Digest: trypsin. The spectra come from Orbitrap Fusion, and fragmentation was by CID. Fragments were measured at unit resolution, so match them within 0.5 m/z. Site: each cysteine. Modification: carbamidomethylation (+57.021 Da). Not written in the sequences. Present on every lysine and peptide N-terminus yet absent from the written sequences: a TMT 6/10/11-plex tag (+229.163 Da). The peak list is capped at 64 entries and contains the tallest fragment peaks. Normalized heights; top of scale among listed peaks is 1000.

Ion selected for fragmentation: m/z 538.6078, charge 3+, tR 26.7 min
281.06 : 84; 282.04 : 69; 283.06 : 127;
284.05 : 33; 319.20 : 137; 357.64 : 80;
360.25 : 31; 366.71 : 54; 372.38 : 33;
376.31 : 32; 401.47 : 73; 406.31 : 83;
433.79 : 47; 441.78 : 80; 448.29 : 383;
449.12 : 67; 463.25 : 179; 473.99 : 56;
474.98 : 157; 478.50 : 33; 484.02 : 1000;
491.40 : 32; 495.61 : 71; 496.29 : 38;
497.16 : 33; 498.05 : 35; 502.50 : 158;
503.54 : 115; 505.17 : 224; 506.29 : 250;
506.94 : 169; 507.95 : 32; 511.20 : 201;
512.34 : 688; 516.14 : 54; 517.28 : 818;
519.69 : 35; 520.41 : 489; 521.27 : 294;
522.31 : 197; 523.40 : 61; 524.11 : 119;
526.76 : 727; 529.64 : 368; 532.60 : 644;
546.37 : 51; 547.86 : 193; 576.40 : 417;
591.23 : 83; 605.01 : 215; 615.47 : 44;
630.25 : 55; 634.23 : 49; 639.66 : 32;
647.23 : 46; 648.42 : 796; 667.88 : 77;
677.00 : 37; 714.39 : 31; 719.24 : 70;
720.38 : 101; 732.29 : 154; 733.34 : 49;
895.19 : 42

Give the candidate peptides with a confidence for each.
SSAASVYAGAGGSGSR
Confidence: 99%
Competing matches: -

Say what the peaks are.
319.20 (y_3); 360.25 (y_9 2+); 376.31 (a_2); 406.31 (y_4); 441.78 (y_10 2+); 463.25 (y_5); 484.02 (b_8 2+); 491.40 (y_11 2+); 512.34 (b_9 2+); 520.41 (y_6); 532.60 (p-H2O 3+); 546.37 (b_4); 547.86 (b_10 2+); 576.40 (b_11 2+); 591.23 (y_7); 605.01 (b_12 2+); 648.42 (y_8 or b_13 2+); 714.39 (b_6-H2O); 719.24 (y_9); 720.38 (b_15 2+); 732.29 (b_6); 733.34 (b_6 isotope)

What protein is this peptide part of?
Keratin, type I cytoskeletal 18 (KRT18, P05783), residues 30 to 45.

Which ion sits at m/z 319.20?
Assignment for m/z 319.20: y_3, i.e. the last 3 residues (GSR), charge 1+.

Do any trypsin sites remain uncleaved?
Count: 0.

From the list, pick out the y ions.
y3, y4, y5, y6, y7, y9, y10 and y11.